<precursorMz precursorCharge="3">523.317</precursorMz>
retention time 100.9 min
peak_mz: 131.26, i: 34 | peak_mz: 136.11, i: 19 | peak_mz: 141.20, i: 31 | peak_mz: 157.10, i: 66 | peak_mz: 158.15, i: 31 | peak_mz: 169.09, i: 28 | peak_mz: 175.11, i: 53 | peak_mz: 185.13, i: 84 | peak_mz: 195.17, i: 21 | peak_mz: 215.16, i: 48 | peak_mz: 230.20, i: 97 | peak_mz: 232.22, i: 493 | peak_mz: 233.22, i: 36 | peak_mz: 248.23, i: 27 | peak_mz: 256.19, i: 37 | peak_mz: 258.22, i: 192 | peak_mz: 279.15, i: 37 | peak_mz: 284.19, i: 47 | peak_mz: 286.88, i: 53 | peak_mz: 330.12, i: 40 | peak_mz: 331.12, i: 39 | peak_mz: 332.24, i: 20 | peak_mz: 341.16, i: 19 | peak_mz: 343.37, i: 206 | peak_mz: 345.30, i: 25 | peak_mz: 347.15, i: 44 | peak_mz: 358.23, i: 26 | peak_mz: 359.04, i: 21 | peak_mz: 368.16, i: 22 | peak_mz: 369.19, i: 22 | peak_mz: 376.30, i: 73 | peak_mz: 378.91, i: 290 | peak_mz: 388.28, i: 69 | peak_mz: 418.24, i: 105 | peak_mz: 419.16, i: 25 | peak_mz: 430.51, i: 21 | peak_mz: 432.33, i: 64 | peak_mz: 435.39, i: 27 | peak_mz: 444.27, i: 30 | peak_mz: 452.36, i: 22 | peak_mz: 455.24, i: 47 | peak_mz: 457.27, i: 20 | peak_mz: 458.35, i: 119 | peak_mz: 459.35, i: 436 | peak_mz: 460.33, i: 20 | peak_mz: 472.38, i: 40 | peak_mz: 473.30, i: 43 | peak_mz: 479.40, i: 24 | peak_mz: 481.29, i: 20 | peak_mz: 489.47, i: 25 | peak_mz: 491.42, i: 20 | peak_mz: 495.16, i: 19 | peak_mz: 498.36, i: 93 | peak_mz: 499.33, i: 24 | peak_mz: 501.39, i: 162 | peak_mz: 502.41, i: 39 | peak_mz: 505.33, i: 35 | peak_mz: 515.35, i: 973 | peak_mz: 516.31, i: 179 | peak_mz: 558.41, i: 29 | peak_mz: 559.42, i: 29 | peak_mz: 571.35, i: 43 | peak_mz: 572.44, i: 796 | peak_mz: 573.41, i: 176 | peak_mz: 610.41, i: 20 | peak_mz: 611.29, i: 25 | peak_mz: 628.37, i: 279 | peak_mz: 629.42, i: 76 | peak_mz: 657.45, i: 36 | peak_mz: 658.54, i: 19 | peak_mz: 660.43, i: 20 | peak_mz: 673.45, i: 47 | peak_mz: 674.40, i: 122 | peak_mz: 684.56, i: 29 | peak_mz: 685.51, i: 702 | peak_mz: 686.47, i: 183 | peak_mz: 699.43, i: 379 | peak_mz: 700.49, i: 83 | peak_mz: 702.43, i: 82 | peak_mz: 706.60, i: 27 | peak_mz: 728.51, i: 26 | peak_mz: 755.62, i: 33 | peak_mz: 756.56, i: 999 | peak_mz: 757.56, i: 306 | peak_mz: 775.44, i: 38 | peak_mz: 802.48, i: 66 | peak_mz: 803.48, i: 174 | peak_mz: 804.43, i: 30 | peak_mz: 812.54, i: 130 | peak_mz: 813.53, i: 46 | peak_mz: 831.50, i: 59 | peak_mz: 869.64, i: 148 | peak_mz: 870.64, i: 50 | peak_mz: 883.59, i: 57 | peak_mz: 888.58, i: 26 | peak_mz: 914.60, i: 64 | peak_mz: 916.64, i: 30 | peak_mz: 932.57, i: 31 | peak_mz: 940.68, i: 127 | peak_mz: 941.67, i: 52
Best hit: (+229.16)-SALALALALPADGR (prob. 99%)
Chemical formula: C67[13C]4H123N18[15N]O20 | Calculated mass: 1566.9296 Da | Backbone bonds with an ion: 12 of 13 | Protein match: Catechol O-methyltransferase domain-containing protein 1 (COMTD1, Q86VU5) | Position in protein: 116-129 | Observed mass: 1566.929 Da | Termini: one end was not made by the enzyme
Annotated peaks:
* 756.56 = b6
* 515.35 = y5
* 572.44 = b4
* 685.51 = b5
* 232.22 = y2
* 699.43 = y7
* 757.56 = b6 M+1
* 378.91 = b6++
* 628.37 = y6
* 343.37 = b5++
* 258.22 = y5++
* 686.47 = b5 M+1
* 516.31 = y5 M+1
* 573.41 = b4 M+1
* 501.39 = b3
* 869.64 = b7
* 812.54 = y8
* 940.68 = b8
* 418.24 = y4
* 498.36 = y5-NH3 or y10++
* 700.49 = y7 M+1
* 629.42 = y6 M+1
* 388.28 = b2
* 883.59 = y9
* 175.11 = y1
* 941.67 = b8 M+1
* 870.64 = b7 M+1
* 215.16 = y2-NH3
* 813.53 = y8 M+1
* 347.15 = y3
* 502.41 = b3 M+1
* 419.16 = y4 M+1

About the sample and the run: Sample species: Homo sapiens. Cleaved with trypsin. Instrument used: Orbitrap Fusion. Fragmentation used: HCD. Fragments were measured at unit resolution, so match them within 0.5 m/z.